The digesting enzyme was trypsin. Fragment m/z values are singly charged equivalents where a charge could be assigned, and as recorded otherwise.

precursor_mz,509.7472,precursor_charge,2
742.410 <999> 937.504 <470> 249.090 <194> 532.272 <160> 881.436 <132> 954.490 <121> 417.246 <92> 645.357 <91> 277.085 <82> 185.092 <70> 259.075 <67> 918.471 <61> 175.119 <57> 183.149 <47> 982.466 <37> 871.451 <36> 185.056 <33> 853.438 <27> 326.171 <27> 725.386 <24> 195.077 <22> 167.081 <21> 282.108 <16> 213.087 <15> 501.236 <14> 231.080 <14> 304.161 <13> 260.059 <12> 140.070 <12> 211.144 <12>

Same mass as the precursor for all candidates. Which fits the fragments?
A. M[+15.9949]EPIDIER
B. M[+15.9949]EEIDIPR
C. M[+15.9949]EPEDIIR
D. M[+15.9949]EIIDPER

(A)
Series b and y, matched ions: 8 for A, 4 for B, 5 for C and 5 for D.

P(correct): 99%
Assigned peaks: 175.119 (y1); 183.149 (int PI-CO); 211.144 (int PI); 213.087 (b2-CH4SO); 249.090 (a2); 259.075 (b2-H2O); 277.085 (b2); 304.161 (y2); 326.171 (int PID); 417.246 (y3); 501.236 (precursor-NH3++); 532.272 (y4); 645.357 (y5); 725.386 (y6-NH3); 742.410 (y6); 853.438 (y7-H2O); 871.451 (y7)